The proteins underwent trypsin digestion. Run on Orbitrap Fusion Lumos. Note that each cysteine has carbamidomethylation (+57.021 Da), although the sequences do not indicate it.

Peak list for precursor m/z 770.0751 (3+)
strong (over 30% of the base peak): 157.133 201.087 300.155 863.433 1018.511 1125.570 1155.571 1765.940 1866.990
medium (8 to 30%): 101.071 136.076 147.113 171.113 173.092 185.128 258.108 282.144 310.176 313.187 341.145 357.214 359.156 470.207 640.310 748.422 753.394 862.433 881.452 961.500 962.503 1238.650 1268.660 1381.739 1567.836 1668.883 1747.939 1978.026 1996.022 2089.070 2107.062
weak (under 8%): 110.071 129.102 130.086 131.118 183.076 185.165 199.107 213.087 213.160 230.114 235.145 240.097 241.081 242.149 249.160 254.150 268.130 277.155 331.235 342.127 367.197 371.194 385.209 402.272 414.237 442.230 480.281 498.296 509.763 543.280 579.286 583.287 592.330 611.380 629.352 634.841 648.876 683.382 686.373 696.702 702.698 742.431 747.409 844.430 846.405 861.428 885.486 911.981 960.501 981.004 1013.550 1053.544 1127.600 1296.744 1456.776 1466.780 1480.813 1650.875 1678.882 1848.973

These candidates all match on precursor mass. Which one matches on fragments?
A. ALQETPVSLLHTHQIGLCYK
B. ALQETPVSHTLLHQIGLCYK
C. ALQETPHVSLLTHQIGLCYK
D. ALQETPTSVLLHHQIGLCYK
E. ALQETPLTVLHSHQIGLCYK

D fits best.

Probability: 99%
Interpreted peaks:
mz,ion
147.113,y1
310.176,y2
470.207,y3
583.287,y4
640.310,y5
753.394,y6
881.452,y7
1018.511,y8
509.763,y8++
1155.571,y9
1268.660,y10
634.841,y10++
1381.739,y11
1480.813,y12
1567.836,y13
1765.940,y15
1866.990,y16
1996.022,y17
185.128,b2
313.187,b3
442.230,b4
543.280,b5
1668.883,b15
129.102,y1-H2O
130.086,y1-NH3
1747.939,y15-H2O
1848.973,y16-H2O
1978.026,y17-H2O
2107.062,y18-NH3
1053.544,y18-H2O++
1650.875,b15-H2O
157.133,a2
414.237,a4
171.113,IG internal
185.165,VL-CO internal
199.107,TP internal
213.160,VL internal
230.114,QE-CO internal
240.097,QE-H2O internal
242.149,LQ internal
258.108,QE internal
282.144,TPT-H2O internal
300.155,TPT internal
341.145,QET-H2O internal
359.156,QET internal
371.194,LQE internal
385.209,PTSV internal
498.296,PTSVL internal
611.380,PTSVLL internal
101.071,imm. Q
110.071,imm. H
136.076,imm. Y